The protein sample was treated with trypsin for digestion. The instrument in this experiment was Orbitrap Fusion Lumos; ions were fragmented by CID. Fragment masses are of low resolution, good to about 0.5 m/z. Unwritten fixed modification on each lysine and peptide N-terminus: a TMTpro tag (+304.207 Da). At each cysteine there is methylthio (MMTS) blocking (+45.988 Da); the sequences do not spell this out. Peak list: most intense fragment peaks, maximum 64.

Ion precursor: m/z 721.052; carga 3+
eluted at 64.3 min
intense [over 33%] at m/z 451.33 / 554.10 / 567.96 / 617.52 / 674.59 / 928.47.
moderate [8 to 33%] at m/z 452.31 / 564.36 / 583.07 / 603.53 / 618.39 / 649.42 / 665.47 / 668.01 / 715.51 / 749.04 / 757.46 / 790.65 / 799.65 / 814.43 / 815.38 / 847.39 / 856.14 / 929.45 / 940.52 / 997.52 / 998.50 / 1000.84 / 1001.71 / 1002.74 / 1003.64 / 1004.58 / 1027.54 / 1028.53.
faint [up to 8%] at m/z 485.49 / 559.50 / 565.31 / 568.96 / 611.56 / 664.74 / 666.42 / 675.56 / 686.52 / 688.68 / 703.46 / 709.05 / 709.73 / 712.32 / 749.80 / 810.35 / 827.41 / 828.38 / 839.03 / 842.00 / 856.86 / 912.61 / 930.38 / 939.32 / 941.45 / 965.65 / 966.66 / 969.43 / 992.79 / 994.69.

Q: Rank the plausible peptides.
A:
  YSNSALGHVNCTIK - 0.99

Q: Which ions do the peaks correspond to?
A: [(451.33, "y1"), (452.31, "y1 isotope"), (564.36, "y2"), (565.31, "y2 isotope"), (567.96, "b8 2+"), (583.07, "y7 2+"), (611.56, "y8 2+"), (617.52, "b9 2+"), (665.47, "y3"), (666.42, "y3 isotope"), (668.01, "y9 2+"), (674.59, "b10 2+"), (703.46, "y10 2+"), (749.04, "b11 2+"), (799.65, "b12 2+"), (810.35, "b5-NH3"), (814.43, "y4"), (815.38, "y4 isotope"), (827.41, "b5"), (856.14, "b13 2+"), (928.47, "y5"), (929.45, "y5 isotope"), (940.52, "b6"), (941.45, "b6 isotope"), (997.52, "b7"), (1027.54, "y6"), (1028.53, "y6 isotope")]

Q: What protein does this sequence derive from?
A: Reticulon-4 (RTN4, Q9NQC3), residues 1091 to 1104.

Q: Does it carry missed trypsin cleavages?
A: The peptide contains none.

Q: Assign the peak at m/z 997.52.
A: The peak at m/z 997.52 is b7: the first 7 residues (YSNSALG), charge 1+.